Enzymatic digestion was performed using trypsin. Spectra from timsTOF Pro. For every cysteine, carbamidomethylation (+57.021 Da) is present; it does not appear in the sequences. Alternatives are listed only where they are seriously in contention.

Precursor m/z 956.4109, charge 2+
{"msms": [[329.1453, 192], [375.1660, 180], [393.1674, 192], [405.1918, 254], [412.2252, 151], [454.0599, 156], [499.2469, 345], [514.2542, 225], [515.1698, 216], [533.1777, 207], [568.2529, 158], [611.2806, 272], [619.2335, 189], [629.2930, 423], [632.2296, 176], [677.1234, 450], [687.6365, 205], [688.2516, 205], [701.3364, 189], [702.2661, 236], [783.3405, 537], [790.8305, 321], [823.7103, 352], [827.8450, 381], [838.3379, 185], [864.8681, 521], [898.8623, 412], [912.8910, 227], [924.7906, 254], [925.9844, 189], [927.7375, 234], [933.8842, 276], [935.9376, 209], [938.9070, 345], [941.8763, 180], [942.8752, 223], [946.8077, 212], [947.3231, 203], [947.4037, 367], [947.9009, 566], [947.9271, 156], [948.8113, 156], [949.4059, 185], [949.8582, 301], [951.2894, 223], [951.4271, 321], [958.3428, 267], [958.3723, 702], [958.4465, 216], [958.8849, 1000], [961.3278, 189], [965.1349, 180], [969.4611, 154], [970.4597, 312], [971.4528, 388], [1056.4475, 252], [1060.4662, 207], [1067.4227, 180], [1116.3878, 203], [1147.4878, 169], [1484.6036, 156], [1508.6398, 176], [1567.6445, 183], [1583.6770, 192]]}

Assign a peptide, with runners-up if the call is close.
SPGSVAENNLCSQYEEK - 99%

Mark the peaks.
- 405.1918: y3
- 568.2529: y4
- 783.3405: y6
- 1056.4475: y8
- 1484.6036: y12
- 1583.6770: y13
- 912.8910: y16²⁺
- 329.1453: b4
- 499.2469: b6
- 969.4611: b10
- 951.4271: b10-H2O
- 947.4037: prec-H2O²⁺
- 947.9009: prec-NH3²⁺

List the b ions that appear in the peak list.
b4, b6 and b10.

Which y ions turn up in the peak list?
y3, y4, y6, y8, y12, y13 and y16.

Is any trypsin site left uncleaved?
The peptide contains none.